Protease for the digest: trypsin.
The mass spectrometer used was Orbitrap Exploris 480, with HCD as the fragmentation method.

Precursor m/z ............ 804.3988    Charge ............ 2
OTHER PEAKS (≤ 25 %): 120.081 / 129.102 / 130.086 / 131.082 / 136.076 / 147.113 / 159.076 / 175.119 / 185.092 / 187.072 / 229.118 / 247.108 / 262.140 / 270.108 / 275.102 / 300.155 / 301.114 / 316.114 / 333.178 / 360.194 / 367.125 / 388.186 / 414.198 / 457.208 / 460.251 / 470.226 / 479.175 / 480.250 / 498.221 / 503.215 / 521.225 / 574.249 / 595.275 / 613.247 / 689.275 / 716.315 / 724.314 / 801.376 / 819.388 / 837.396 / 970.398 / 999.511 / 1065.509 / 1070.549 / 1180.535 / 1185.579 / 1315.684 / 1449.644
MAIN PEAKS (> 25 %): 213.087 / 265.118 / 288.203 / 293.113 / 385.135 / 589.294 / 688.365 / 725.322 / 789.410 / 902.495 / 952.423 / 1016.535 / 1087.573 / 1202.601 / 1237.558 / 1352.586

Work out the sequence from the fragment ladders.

Since the precursor at m/z 804.3988 has charge 2+, its neutral mass is 1606.783 Da.

From a start of water plus a proton (19.018), the y ions read from the C-terminal end:
y1 175.119: +156.101 = R
y2 288.203: +113.084 = L/I
y4 460.251: +172.048 = a gap (could be D + G, in either order)
y5 589.294: +129.043 = E
y6 688.365: +99.071 = V
y7 789.410: +101.045 = T
y8 902.495: +113.085 = L/I
y9 1016.535: +114.040 = N
y10 1087.573: +71.038 = A
y11 1202.601: +115.028 = D
y12 1315.684: +113.083 = L/I
Remainder from the last y ion to MH+: 292.11 = a gap (could be E + Y, in either order)

b fragments, read from the N-terminus, starting with one proton (1.007):
b2 293.113: +292.106 = a gap (could be E + Y, in either order)
b4 521.225: +228.112 = a gap (could be D + L/I, or E + V, or M + P, in either order)
b? 819.388: +298.163 = an open gap

Together the steps give <gap 292.106>LDANLTVE<gap 172.048>LR, with each open stretch written as its mass. Each L may be isoleucine.

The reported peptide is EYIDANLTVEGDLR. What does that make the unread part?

Gap 292.106 -> EY (292.106)
Gap 172.048 -> GD (172.048)
Whole peptide: calculated 1606.784 Da, measured 1606.783.

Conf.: very strong
Peaks accounted for:
175.119 → y1
288.203 → y2
460.251 → y4
589.294 → y5
688.365 → y6
789.410 → y7
902.495 → y8
1016.535 → y9
1087.573 → y10
1202.601 → y11
1315.684 → y12
293.113 → b2
521.225 → b4
819.388 → b7
999.511 → y9-NH3
1070.549 → y10-NH3
1185.579 → y11-NH3
275.102 → b2-H2O
388.186 → b3-H2O
503.215 → b4-H2O
574.249 → b5-H2O
689.275 → b6-NH3
801.376 → b7-H2O
265.118 → a2
159.076 → int DA-CO
187.072 → int DA
229.118 → int ID
300.155 → int IDA
301.114 → int DAN
414.198 → int IDAN
136.076 → Y immonium